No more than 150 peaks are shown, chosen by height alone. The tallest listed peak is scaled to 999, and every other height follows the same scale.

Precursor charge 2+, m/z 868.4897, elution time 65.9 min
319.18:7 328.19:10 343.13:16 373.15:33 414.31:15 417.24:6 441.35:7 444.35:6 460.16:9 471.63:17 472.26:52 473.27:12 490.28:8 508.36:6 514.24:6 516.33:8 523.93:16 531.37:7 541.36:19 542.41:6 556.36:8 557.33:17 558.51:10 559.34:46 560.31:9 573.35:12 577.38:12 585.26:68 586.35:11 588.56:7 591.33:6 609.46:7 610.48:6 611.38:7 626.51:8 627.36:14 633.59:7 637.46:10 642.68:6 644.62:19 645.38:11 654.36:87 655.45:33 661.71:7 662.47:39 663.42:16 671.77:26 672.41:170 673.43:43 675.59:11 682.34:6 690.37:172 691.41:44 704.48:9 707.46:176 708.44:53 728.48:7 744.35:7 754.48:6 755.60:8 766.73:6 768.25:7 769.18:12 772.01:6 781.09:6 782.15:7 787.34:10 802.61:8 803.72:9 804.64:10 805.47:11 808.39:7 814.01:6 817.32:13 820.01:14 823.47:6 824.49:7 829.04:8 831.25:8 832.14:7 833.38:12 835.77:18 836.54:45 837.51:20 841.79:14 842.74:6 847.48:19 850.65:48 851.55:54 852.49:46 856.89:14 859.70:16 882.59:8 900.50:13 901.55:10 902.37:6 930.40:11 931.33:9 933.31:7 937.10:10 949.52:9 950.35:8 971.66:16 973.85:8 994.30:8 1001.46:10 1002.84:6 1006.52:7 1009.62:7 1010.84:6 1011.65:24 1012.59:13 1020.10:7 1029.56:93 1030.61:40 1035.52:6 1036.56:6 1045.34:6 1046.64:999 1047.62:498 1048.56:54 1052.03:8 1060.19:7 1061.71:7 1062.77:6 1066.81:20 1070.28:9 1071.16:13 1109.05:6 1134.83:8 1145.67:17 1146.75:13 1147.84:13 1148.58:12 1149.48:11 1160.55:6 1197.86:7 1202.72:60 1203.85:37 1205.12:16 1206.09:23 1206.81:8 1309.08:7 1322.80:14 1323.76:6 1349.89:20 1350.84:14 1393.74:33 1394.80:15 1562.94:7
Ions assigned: 707.46 (y_7) | 836.54 (y_8 +E) | 1046.64 (y_10 +PI) | 1202.72 (y_12 +GV) | 690.37 (b_7) | 1029.56 (b_10 +PIE) | 1393.74 (b_14) | 672.41 (b_7-H2O) | 1011.65 (b_10-H2O) | 662.47 (a_7) | 691.41 (b_7+i) | 708.44 (y_7+i) | 837.51 (y_8+i) | 1012.59 (b_10-H2O+i) | 1030.61 (b_10+i) | 1047.62 (y_10+i) | 1203.85 (y_12+i) | 1394.80 (b_14+i)
Call: LSSVFGVPIEPPVAPAR
How sure: 99%
Elemental formula: C81H130N20O22 | Calculated monoisotopic mass: 1734.9669 Da | Intensity explained: 59% | Measured neutral mass: 1734.965 Da

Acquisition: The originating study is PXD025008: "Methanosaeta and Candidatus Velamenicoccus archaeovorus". The enzyme used for digestion was trypsin. MS/MS on LTQ Orbitrap Velos, fragmentation by CID. Fragment masses are of low resolution, good to about 0.5 m/z.